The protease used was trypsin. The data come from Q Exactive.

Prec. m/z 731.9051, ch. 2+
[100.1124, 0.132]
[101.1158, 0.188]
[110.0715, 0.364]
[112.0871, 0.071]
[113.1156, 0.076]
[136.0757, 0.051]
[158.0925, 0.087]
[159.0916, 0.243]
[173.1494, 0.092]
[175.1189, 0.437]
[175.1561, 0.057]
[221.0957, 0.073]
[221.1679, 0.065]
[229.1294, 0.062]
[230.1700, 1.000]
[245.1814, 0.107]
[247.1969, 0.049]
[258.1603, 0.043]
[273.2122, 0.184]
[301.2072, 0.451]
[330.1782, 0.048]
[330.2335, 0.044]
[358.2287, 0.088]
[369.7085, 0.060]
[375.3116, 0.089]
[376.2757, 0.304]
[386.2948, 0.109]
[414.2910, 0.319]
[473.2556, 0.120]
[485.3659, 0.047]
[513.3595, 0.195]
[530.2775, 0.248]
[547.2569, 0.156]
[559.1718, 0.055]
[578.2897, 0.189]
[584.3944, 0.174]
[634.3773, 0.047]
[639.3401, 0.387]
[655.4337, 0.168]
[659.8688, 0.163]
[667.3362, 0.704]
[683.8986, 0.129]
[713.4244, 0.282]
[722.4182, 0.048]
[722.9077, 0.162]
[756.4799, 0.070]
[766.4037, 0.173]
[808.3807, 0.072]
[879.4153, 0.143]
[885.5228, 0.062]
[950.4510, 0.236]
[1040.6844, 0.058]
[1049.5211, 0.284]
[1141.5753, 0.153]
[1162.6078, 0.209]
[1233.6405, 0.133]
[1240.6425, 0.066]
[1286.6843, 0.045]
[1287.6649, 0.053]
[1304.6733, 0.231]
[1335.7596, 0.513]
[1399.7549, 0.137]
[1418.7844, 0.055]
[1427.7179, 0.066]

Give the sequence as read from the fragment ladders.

Neutral precursor mass: 1461.796 Da, from m/z 731.9051 at charge 2+.

Starting from water plus a proton (19.018), the y series reads from the C-terminus:
y1 175.1189: +156.1011 = R
y ion 578.2897: +403.1708 = a gap that this step does not resolve
y ion 808.3807: +230.0910 = a mass that would fit E + T, or M + V
y ion 879.4153: +71.0346 = A
y ion 950.4510: +71.0357 = A
y ion 1049.5211: +99.0701 = V
y ion 1162.6078: +113.0867 = L/I
Taking the last y ion from MH+ leaves 300.20 = A with the terminal +229.16

Stepping through the b ions from the N-terminus, beginning from a proton (1.007):
b1 301.2072: +300.1999 = A with the terminal +229.16
b2 414.2910: +113.0838 = L/I
b3 513.3595: +99.0685 = V
b4 584.3944: +71.0349 = A
b5 655.4337: +71.0393 = A
b6 756.4799: +101.0462 = T
b7 885.5228: +129.0429 = E

These singly charged ions give only part of the sequence: (tmt)-ALVAATE[gap 403.1708]R. L stands for leucine or isoleucine, which have the same mass.

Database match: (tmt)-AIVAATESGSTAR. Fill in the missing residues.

403.1708: SGSTA, 403.170 by calculation
The peptide's calculated mass is 1461.799 Da.

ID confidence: 99%
Fragment ions: {"175.1189": "y1", "578.2897": "y6", "808.3807": "y8", "879.4153": "y9", "950.4510": "y10", "1049.5211": "y11", "1162.6078": "y12", "301.2072": "b1", "414.2910": "b2", "513.3595": "b3", "584.3944": "b4", "655.4337": "b5", "756.4799": "b6", "885.5228": "b7", "158.0925": "y1-NH3", "229.1294": "y2-NH3", "330.1782": "y3-NH3", "273.2122": "a1", "386.2948": "a2", "485.3659": "a3", "722.9077": "precursor-H2O^2+", "112.0871": "immonium R-NH3", "230.1700": "whole tag"}